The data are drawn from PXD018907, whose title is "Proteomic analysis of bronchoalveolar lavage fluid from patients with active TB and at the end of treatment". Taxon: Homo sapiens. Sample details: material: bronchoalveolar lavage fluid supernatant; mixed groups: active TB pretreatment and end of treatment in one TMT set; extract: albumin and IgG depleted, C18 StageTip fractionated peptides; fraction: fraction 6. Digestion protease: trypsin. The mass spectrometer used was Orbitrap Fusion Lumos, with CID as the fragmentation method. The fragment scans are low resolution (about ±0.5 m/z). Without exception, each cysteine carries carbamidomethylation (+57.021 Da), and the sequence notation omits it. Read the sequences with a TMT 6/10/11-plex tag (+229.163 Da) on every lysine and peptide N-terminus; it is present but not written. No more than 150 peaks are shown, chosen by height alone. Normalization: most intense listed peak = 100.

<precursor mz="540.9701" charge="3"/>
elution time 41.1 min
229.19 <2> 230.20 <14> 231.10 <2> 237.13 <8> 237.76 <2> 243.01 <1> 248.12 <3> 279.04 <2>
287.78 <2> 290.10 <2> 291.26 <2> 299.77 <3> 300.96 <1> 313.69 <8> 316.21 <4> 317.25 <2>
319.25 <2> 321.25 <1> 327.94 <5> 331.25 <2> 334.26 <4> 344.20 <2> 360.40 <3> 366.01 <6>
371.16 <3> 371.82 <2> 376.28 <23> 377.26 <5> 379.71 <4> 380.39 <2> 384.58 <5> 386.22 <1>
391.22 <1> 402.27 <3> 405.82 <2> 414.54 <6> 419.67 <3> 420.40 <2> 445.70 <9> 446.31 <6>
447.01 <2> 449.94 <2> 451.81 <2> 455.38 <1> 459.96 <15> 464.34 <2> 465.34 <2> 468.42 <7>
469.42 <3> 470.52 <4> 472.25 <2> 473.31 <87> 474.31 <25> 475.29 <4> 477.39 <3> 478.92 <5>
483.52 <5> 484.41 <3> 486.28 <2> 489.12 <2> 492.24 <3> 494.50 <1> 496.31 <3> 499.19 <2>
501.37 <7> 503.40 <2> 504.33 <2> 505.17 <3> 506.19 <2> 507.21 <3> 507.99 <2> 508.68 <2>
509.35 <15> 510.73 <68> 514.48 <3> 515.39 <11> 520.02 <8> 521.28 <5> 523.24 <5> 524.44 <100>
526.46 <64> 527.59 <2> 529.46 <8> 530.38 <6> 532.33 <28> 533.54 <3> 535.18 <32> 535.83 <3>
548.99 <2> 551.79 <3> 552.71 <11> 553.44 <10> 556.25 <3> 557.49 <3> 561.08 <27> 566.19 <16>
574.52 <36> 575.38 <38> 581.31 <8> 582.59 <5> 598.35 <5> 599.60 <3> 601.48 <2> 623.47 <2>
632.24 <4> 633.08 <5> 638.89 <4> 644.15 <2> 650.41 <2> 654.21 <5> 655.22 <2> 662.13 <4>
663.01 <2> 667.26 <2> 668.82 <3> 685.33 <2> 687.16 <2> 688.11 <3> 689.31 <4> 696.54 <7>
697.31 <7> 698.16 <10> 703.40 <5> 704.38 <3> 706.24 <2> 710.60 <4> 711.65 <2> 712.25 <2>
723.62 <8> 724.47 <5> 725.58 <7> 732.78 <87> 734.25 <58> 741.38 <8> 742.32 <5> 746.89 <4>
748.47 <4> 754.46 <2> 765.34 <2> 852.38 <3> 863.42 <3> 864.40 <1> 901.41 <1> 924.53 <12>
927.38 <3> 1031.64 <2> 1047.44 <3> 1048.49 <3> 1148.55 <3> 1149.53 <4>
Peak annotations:
* 237.13 = y2++ or b3++
* 376.28 = y1+
* 377.26 = y1+ 13C
* 459.96 = b7++
* 473.31 = y2+ or b3+
* 515.39 = b8-H2O++ or y7-H2O++
* 524.44 = y7++ or b8++
* 535.18 = prec-H2O+++
* 574.52 = y3+
* 703.40 = y4+
Possible peptides: {"AGDTRSTETPK": "99%"}
Mods: only the fixed ones; Formula: C62[13C]8H119N17[15N]2O24; Precursor error: +0.0 ppm; Bonds covered: 3 of 10; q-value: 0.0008; Protein match: Eosinophil peroxidase (EPX, P11678); Protein positions: 373-383; Species: Homo sapiens; Neutral mass: 1619.888 Da